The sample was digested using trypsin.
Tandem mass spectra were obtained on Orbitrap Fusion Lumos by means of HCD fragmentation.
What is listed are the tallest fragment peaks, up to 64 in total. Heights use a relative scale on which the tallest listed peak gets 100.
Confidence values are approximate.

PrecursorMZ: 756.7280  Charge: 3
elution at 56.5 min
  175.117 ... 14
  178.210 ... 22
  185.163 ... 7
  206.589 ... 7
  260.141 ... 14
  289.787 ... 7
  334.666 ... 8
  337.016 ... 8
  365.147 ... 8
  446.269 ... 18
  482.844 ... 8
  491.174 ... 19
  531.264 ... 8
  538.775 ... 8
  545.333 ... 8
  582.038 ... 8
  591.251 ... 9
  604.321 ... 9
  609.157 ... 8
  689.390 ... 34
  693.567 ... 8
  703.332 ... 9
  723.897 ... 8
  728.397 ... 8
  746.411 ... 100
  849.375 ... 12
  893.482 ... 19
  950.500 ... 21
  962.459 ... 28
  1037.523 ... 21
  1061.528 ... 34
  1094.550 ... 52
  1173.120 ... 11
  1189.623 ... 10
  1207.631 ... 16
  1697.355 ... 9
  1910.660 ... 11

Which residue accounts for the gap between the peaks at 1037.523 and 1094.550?
Between the peaks lies a gap of 57.027, matching glycine (G), for which the residue mass is 57.021.

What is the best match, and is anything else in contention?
{"MKPDYDVLVIGSGFGGSVSALR": "99%"}

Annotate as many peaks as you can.
175.117 y1 +R, 446.269 y4 +SAL, 545.333 y5 +V, 689.390 y7 +GS, 746.411 y8 +G, 893.482 y9 +F, 950.500 y10 +G, 1037.523 y11 +S, 1094.550 y12 +G, 1207.631 y13 +I, 604.321 y13²⁺, 260.141 b2 +MK, 849.375 b7, 962.459 b8 +L, 1061.528 b9 +V, 531.264 b9²⁺, 728.397 y8-H2O, 538.775 y12-H2O²⁺, 1189.623 y13-H2O, 491.174 internal PDYD

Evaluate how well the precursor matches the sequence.
The error is +0.1 ppm relative to the theoretical m/z of 756.7279.

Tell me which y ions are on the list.
y1, y4, y5, y7, y8, y9, y10, y11, y12 and y13.